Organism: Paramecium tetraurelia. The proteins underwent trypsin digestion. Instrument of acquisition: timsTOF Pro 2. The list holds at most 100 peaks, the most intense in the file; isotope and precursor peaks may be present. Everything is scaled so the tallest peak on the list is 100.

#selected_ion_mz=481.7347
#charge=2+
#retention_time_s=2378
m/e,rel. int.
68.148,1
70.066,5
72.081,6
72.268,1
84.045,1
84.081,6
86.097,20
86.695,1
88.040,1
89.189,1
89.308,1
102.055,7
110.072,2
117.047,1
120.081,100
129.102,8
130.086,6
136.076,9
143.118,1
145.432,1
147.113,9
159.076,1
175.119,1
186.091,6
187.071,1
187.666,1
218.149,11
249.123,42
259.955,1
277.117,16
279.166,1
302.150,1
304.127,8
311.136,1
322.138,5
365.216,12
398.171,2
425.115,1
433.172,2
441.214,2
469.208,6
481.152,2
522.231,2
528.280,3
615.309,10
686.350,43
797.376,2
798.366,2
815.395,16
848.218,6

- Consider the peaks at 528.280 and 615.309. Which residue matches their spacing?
  The two peaks differ by 87.029; this matches serine (S), residue mass 87.032.

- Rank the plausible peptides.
  FEASYFAK
Chance of being right: 0.99
Next best: none in contention

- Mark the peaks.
  84.045: imm(E-H2O)
84.081: imm(K-NH3)
102.055: imm(E)
120.081: imm(F)
129.102: y1-H2O
130.086: y1-NH3
136.076: imm(Y)
147.113: y1
159.076: int. AS
218.149: y2
249.123: a2
277.117: b2
304.127: int. ASY-H2O
311.136: int. YF
322.138: int. ASY
365.216: y3
398.171: int. SYF
469.208: int. ASYF
528.280: y4
615.309: y5
686.350: y6
797.376: y7-H2O
798.366: y7-NH3
815.395: y7

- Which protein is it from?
  Uncharacterized protein (GSPATT00015603001, A0DCF8), residues 82 to 89 (not unique: other genes encoding it, 1).

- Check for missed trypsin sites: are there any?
  No site was missed.

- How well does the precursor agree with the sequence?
  Calc. m/z 481.7345, error +0.3 ppm.

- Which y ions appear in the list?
  y1, y2, y3, y4, y5, y6 and y7.